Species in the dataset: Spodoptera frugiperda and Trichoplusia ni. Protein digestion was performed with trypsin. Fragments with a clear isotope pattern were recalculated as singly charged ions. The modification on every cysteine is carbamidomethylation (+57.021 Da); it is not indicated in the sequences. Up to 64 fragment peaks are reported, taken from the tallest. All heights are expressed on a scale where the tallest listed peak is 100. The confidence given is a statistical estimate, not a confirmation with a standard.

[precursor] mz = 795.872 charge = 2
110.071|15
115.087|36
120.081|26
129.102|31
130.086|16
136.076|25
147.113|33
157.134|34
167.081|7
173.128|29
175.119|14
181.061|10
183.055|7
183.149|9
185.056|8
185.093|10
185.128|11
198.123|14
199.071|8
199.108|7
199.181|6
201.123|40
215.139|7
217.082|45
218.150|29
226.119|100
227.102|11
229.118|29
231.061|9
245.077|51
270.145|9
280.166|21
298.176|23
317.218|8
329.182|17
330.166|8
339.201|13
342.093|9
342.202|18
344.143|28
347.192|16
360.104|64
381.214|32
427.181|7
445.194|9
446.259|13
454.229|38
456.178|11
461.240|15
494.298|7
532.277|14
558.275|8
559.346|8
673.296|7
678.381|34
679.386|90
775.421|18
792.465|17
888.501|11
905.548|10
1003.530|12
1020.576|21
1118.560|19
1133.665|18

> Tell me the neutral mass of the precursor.
From (m/z − 1.00728) × 2 we get 1589.729 Da.

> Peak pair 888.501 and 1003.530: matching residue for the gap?
Between the peaks lies a gap of 115.029, matching aspartate (D), for which the residue mass is 115.027.

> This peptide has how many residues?
It has 14 residues.

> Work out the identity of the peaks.
147.113 = y1 +K; 218.150 = y2 +A; 347.192 = y3 +E; 446.259 = y4 +V; 559.346 = y5 +L; 775.421 = y7 +TD; 888.501 = y8 +L; 1003.530 = y9 +D; 1118.560 = y10 +D; 245.077 = b2 +DE; 360.104 = b3 +D; 129.102 = y1-H2O; 130.086 = y1-NH3; 201.123 = y2-NH3; 329.182 = y3-H2O; 330.166 = y3-NH3; 342.093 = b3-H2O; 217.082 = a2; 342.202 = LVE internal; 344.143 = DLD internal; 445.194 = DDLT internal

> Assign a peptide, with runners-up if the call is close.
DEDLDDLTDLVEAK
Probability: 0.99
Alternative assignments: none

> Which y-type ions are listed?
y1, y2, y3, y4, y5, y7, y8, y9 and y10.

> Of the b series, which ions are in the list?
b2 and b3.

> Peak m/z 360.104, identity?
The ion b3 gives the peak at m/z 360.104; it corresponds to the first 3 residues (DED), charge 1+.